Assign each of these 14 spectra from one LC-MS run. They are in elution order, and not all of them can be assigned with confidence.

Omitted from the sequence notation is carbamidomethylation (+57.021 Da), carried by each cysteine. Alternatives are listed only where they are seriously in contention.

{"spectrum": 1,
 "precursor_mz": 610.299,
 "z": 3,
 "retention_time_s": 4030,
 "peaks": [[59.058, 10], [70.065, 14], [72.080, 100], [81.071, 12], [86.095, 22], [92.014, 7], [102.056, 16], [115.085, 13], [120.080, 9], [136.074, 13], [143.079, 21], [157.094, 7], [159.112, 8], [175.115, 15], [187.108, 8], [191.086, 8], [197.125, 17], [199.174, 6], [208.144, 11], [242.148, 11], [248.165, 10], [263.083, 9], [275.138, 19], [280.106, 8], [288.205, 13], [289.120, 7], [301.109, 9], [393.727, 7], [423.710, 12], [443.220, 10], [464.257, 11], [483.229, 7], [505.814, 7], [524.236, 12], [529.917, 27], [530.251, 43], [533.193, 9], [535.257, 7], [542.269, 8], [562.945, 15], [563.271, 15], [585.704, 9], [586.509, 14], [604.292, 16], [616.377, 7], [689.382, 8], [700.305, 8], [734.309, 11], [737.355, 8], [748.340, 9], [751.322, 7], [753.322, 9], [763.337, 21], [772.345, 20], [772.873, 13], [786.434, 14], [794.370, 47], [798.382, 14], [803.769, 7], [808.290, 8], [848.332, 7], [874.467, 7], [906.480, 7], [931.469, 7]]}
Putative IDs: unknown
Observed mass: 1827.875 Da

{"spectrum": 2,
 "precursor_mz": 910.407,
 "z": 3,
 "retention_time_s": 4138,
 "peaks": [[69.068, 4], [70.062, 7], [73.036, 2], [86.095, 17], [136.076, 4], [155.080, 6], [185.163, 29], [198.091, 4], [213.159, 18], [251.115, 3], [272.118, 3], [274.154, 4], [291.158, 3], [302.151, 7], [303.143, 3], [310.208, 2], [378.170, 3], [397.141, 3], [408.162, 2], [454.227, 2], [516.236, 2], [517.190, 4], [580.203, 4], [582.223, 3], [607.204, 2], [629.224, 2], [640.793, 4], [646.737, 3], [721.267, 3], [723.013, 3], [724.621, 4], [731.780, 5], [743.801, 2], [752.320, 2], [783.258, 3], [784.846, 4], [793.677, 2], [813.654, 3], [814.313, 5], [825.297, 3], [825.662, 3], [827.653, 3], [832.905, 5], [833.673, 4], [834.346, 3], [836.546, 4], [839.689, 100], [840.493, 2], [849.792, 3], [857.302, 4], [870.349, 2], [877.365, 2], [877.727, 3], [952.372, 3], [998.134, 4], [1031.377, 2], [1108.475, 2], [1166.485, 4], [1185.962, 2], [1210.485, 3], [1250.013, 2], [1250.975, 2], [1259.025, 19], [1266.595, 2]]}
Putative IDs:
* VIPGFMCQGGDFTAGNGTGGESIYGSK, carrying a sodium ion in place of a proton (+21.982 Da) at an undetermined site, probability 30%
Observed mass: 2728.199 Da
Matched peaks: Imm-P 70.06, Imm-L/I 86.10, Imm-Y 136.08, a2+ 185.16, b2+ 213.16, b3+ 310.21, y4+ 454.23, y22++ 1108.48, y24++ 1210.49, y25-H2O++ 1250.01, y25++ 1259.03

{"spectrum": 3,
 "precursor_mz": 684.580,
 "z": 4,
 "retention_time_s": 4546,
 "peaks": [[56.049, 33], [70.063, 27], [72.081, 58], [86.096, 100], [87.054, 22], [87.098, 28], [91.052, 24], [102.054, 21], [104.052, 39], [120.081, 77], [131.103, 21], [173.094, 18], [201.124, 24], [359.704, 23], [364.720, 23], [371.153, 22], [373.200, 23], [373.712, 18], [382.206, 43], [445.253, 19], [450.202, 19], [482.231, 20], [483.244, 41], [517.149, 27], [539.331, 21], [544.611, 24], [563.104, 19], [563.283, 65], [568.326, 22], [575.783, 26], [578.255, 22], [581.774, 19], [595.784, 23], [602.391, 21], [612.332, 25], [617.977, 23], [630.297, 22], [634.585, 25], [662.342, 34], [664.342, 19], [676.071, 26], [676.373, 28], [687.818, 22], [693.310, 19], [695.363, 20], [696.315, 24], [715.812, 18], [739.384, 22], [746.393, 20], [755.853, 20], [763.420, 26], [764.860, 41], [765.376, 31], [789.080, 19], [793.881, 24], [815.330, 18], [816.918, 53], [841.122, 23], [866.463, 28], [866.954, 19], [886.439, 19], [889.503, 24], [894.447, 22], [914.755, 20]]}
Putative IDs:
* HTGPGILSMANAGPGTN[+0.9840]GSQFFICTAK, probability 60%
* HTGPGILSMANAGPGTNGSQ[+0.9840]FFICTAK, probability 5%
The site of the modification is ambiguous.
Observed mass: 2734.291 Da
Matched peaks, assuming the first: Imm-P 70.06, Imm-L/I 86.10, Imm-N 87.05, Imm-M 104.05, Imm-F 120.08, y2-NH3+ 201.12, internal PGTN[+0.9840] 371.15, b8-H2O++ 373.20, b8++ 382.21, b5+ 450.20, b10++ 483.24, b6+ 563.28, b12++ 575.78, b13-NH3++ 595.78, b7+ 676.37, y12++ 687.82, y6+ 739.38, y14-H2O++ 755.85, b8+ 763.42, y14++ 764.86, y7+ 886.44, b9+ 894.45

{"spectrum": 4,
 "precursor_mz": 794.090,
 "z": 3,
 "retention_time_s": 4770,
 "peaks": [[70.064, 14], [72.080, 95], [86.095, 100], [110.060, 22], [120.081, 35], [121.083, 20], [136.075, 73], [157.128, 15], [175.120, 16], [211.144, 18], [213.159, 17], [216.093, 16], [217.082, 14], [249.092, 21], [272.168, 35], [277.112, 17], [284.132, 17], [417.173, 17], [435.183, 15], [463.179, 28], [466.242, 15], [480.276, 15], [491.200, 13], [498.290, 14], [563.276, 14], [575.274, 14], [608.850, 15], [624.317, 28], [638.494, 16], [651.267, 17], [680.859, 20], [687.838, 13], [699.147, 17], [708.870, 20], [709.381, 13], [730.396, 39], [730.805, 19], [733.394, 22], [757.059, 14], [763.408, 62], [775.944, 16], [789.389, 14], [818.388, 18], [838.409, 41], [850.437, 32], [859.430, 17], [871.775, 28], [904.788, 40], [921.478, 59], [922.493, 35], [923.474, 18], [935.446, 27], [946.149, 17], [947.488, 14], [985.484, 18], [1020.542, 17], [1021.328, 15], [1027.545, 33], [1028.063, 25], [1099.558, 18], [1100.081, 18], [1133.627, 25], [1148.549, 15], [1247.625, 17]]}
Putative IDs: not identified
Observed mass: 2379.248 Da

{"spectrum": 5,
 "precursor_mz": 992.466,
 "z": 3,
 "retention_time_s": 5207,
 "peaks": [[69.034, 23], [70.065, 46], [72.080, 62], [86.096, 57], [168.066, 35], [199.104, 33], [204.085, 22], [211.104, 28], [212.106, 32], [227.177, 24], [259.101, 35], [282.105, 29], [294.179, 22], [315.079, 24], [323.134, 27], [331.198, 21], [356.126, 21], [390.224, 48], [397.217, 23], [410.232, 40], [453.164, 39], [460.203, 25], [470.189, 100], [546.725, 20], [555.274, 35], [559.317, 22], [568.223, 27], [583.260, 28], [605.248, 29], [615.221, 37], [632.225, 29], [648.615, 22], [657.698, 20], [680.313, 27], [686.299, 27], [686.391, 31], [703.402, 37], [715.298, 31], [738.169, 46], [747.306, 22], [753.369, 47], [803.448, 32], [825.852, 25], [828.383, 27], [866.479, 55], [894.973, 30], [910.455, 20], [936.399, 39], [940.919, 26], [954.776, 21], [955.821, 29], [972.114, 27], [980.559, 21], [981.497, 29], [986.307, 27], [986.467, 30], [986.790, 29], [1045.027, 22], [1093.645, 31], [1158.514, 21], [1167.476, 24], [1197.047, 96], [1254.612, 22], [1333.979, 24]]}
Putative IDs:
* NPEEIPWGESGADFVVESTGVFTDKDK with a sodium ion in place of a proton (+21.982 Da); the site is not settled, probability 40%
Observed mass: 2974.376 Da
Matched peaks: Imm-P 70.07, Imm-V 72.08, Imm-L/I 86.10, b2+ 212.11, b3-H2O+ 323.13, b4-NH3+ 453.16, internal TDKD 460.20, b4+ 470.19, b6+ 680.31, y6+ 753.37, p-H2O+++ 986.47, p-NH3+++ 986.79, y22++ 1197.05

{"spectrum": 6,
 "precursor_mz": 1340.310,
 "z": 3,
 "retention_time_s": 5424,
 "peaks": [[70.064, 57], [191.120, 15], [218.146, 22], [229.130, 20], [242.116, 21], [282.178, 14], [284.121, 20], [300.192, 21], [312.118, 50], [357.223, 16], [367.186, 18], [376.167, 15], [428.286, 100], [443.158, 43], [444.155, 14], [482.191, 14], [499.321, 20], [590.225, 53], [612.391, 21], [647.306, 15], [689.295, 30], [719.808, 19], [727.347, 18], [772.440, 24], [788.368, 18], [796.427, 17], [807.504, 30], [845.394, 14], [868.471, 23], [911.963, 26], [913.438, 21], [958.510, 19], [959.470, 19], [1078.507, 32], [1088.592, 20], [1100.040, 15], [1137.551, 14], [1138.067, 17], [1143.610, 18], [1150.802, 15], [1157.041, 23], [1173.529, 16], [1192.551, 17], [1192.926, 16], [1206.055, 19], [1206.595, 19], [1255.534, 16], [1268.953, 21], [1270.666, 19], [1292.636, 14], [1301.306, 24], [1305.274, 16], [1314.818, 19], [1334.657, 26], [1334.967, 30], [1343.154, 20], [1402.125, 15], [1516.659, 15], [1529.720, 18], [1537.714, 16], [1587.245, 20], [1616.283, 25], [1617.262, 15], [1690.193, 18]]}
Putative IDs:
* [+27.9949]-DAPMFVVGVNEHEYKP[+15.9949]ELNVVSNASCTTNCLAPLAK, probability 25%
* [+27.9949]-DAPMFVVGVNEH[+15.9949]EYKPELNVVSNASCTTNCLAPLAK, probability 15%
The site of the modification is ambiguous.
Observed mass: 4017.908 Da
Matched peaks, assuming the first: Imm-P 70.06, y2+ 218.15, a3+ 284.12, b3+ 312.12, internal PMF 376.17, y4+ 428.29, b4+ 443.16, y5+ 499.32, b5+ 590.23, b6+ 689.30, y7+ 772.44, b7+ 788.37, b8+ 845.39, y10+ 1088.59, y21++ 1138.07, b20++ 1157.04, b21++ 1206.60, y34+++ 1268.95, y35+++ 1292.64, y27-NH3++ 1529.72, y29++ 1616.28

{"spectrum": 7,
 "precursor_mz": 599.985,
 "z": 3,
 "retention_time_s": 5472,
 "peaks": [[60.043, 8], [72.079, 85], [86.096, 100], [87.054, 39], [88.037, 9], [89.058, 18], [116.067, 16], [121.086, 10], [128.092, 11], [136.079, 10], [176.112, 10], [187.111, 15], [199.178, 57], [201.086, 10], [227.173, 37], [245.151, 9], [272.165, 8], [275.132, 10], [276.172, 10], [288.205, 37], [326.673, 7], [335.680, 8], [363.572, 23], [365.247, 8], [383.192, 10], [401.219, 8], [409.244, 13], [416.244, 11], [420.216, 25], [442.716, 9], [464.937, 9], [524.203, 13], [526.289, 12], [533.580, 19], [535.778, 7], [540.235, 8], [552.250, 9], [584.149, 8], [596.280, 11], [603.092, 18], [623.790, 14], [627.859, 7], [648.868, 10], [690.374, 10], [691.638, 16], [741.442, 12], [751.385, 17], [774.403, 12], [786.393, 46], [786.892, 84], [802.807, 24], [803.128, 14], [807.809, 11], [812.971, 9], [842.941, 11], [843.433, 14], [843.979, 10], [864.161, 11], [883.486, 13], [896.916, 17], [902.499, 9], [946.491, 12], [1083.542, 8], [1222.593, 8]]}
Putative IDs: unassigned
Observed mass: 1796.933 Da

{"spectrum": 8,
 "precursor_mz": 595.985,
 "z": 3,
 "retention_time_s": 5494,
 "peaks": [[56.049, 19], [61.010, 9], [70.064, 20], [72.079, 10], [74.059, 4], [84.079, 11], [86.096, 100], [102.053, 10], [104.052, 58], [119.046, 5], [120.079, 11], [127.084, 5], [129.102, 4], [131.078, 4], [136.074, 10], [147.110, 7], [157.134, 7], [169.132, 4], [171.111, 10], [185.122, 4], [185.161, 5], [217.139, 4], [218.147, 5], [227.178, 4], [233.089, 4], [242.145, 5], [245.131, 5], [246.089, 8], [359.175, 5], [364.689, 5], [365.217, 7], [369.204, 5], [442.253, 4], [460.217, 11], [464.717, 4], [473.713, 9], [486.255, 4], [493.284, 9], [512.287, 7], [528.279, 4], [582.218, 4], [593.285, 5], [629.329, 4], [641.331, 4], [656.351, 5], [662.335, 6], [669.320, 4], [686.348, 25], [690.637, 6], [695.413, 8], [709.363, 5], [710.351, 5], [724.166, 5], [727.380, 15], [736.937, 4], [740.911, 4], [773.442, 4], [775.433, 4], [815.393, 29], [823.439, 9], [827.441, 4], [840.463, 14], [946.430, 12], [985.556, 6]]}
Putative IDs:
* INLTPVALM[+15.9949]EGTYFAK as its M+2 isotope, probability 75%
* INLTP[+15.9949]VALMEGTYFAK as its M+2 isotope, probability 10%
The site of the modification is ambiguous.
Observed mass: 1784.933 Da (M+2 peak)
Matched peaks, assuming the first: Imm-P 70.06, Imm-V 72.08, y1++ 74.06, Imm-K-NH3 84.08, Imm-L/I 86.10, Imm-M 104.05, Imm-F 120.08, y1-H2O+ 129.10, Imm-Y 136.07, internal VA 171.11, y2+ 218.15, y3+ 365.22, y4+ 528.28, y5+ 629.33, y6-NH3+ 669.32, y6+ 686.35, y7+ 815.39

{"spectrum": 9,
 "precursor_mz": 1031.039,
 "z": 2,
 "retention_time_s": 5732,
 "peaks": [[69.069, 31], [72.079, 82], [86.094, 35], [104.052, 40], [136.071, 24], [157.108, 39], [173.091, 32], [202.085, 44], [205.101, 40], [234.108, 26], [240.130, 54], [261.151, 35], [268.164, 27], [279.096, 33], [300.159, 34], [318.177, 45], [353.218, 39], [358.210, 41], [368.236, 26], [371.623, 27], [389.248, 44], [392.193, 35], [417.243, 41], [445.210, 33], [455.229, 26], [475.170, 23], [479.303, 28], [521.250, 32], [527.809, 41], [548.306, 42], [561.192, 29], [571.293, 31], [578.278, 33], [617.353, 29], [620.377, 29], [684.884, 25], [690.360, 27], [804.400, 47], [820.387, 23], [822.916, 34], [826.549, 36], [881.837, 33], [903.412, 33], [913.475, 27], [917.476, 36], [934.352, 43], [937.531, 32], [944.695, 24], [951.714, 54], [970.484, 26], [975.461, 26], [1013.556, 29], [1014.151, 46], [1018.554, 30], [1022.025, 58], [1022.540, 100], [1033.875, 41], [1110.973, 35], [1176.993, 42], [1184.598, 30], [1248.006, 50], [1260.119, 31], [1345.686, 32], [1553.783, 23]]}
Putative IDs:
* FGIVEGLMTTVHS[+27.9949]ITATQK, probability 20%
* FGIVEGLMTTVHSITATQK[+27.9949], probability 15%
The site of the modification is ambiguous.
Observed mass: 2060.063 Da
Matched peaks, assuming the first: Imm-V 72.08, Imm-L/I 86.09, Imm-M 104.05, b2+ 205.10, b3+ 318.18, y3-H2O+ 358.21, b4+ 417.24, y5+ 548.31, y15++ 822.92, y8+ 913.48, p-H2O++ 1022.03, p-NH3++ 1022.54, y12+ 1345.69

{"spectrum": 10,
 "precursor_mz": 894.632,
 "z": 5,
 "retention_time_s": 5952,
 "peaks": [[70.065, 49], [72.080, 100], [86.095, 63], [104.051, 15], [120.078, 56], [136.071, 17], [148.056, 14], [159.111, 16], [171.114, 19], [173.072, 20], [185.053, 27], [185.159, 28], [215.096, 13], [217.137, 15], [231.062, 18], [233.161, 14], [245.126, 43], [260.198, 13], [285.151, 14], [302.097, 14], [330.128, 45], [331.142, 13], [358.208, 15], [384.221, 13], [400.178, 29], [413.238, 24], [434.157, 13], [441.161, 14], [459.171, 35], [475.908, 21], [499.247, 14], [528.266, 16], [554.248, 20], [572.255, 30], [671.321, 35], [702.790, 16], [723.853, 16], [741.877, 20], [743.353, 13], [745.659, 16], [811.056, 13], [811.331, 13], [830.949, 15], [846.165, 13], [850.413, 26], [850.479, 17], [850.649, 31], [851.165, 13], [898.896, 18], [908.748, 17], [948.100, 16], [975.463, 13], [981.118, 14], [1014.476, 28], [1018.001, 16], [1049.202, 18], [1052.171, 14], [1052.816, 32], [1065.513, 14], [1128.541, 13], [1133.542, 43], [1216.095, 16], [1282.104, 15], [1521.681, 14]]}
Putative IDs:
* DDVELVAVNDPFITTDYMTYMFKYDSVHGQWKHFDLK as its M+1 isotope, probability 60%
* DDVELVAVNDPFITTDYMTYMFKYDSVHGQ[+0.9840]WKHFDLK, probability 20%
* DDVELVAVN[+0.9840]DPFITTDYMTYMFKYDSVHGQWKHFDLK, probability 5%
The 1 Da shift has two readings: isotope or deamidation.
Observed mass: 4468.124 Da (M+1 peak)
Matched peaks, assuming the first: Imm-P 70.07, Imm-V 72.08, Imm-L/I 86.10, Imm-M 104.05, Imm-F 120.08, internal VA 171.11, b2+ 231.06, internal PF 245.13, y2+ 260.20, b3+ 330.13, internal VAVN 384.22, internal AVND 400.18, internal ELVA 413.24, b4-H2O+ 441.16, b4+ 459.17, b5-H2O+ 554.25, b5+ 572.26, b6+ 671.32, y21+++ 908.75, y24+++ 1014.48, y16++ 1018.00, y25+++ 1052.17, y27+++ 1133.54

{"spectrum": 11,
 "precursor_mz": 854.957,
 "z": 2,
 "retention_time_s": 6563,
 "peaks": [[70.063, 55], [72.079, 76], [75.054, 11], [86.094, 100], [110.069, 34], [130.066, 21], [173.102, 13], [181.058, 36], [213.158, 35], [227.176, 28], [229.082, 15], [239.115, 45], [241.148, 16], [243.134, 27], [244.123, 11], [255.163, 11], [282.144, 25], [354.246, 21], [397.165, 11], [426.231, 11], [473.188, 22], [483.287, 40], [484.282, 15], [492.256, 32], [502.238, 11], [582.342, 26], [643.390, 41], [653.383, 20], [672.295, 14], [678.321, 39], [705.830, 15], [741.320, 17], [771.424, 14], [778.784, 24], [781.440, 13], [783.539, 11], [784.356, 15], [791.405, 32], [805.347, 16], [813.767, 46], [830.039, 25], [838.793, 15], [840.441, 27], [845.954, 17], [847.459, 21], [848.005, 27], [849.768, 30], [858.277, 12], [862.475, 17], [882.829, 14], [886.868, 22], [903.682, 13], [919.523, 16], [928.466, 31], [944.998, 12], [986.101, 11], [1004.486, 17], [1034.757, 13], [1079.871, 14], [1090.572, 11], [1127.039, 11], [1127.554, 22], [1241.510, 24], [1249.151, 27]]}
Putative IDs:
* [+27.9949]-LVLEVAQHLGESMVR, probability 75%
Observed mass: 1707.899 Da
Matched peaks: Imm-V 72.08, Imm-L/I 86.09, Imm-H 110.07, a2+ 213.16, y4+ 492.26, b5+ 582.34, b6+ 653.38, y6+ 678.32, b7+ 781.44, y7+ 791.41, p-H2O++ 845.95, y8+ 928.47, y10+ 1127.55

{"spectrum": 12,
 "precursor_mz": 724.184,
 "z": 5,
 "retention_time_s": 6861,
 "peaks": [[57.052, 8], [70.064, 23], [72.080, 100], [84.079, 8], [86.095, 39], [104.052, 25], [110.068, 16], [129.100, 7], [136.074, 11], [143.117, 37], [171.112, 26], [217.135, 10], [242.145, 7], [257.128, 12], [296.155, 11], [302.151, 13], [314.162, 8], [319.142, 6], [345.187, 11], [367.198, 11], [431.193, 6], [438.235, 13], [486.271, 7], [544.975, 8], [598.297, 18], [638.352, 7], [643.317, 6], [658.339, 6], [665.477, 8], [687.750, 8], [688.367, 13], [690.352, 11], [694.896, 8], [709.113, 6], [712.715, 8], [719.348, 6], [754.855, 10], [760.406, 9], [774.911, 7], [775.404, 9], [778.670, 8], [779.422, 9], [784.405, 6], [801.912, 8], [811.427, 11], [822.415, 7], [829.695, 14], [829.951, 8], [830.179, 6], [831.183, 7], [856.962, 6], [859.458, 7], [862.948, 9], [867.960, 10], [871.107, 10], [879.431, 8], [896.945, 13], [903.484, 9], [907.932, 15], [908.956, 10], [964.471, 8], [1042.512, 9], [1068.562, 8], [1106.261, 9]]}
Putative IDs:
* AVMLADIAHISGLVAAGVIPSPFEYADVVTTTTHK + a sodium ion in place of a proton (+21.982 Da) (site open), probability 40%
Observed mass: 3615.884 Da
Matched peaks: Imm-P 70.06, Imm-V 72.08, Imm-K-NH3 84.08, Imm-L/I 86.10, Imm-M 104.05, Imm-Y 136.07, a2+ 143.12, b2+ 171.11, b3+ 302.15, internal MLAD 431.19, b5+ 486.27, y17+++ 643.32, y6+ 688.37, y16++ 907.93, y17++ 964.47, y19++ 1042.51

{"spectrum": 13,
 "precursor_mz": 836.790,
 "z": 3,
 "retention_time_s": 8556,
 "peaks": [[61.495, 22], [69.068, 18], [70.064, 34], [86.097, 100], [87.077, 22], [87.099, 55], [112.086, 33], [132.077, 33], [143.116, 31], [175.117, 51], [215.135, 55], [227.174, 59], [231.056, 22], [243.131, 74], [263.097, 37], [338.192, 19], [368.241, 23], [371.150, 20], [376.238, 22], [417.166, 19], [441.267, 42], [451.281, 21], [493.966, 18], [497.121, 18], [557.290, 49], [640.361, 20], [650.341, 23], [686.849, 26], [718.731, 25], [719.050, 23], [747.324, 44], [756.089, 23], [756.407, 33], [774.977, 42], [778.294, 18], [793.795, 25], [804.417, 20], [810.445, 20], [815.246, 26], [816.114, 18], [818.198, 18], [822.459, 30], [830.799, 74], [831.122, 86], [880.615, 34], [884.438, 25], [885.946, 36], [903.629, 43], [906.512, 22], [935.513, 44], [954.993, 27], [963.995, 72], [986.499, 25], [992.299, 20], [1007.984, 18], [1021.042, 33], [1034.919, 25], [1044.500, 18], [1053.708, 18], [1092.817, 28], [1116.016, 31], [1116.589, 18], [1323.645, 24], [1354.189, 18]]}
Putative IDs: unassigned
Observed mass: 2507.348 Da

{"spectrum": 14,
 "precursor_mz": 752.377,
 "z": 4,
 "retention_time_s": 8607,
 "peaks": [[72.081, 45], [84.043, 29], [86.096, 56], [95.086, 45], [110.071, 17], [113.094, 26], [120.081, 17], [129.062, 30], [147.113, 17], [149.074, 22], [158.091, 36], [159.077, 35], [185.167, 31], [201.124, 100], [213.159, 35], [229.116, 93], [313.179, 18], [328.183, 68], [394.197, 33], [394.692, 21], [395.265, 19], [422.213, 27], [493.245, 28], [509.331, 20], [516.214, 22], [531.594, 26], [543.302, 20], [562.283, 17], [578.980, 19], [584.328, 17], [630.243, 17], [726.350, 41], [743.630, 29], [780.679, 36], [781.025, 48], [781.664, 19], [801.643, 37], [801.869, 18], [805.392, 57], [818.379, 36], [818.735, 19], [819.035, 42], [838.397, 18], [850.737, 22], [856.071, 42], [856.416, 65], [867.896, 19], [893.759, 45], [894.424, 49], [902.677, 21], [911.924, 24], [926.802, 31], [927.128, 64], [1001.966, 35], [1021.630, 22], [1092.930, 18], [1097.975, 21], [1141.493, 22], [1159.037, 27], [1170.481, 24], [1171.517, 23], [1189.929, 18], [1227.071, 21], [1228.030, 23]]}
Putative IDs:
* DLVLLLFETALLTSGFSLDDPNTFGNR and a potassium ion in place of a proton (+37.956 Da), position not fixed by the fragments, probability 40%
Observed mass: 3005.479 Da
Matched peaks: Imm-V 72.08, Imm-E-H2O 84.04, Imm-L/I 86.10, Imm-F 120.08, y1-NH3+ 158.09, a2+ 201.12, b2+ 229.12, b3+ 328.18, y7-H2O++ 394.20, y7-NH3++ 394.69, y4+ 493.25, y7+ 805.39, y22++ 1227.07

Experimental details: Derived from Morus alba. Sample details: material: suspension culture cells; extract: total protein, phenol extraction, tryptic digest; treatment: control (unelicited); time: 72 h. Cleavage enzyme: trypsin. The instrument in this experiment was 6550 iFunnel Q-TOF LC/MS; ions were fragmented by CID.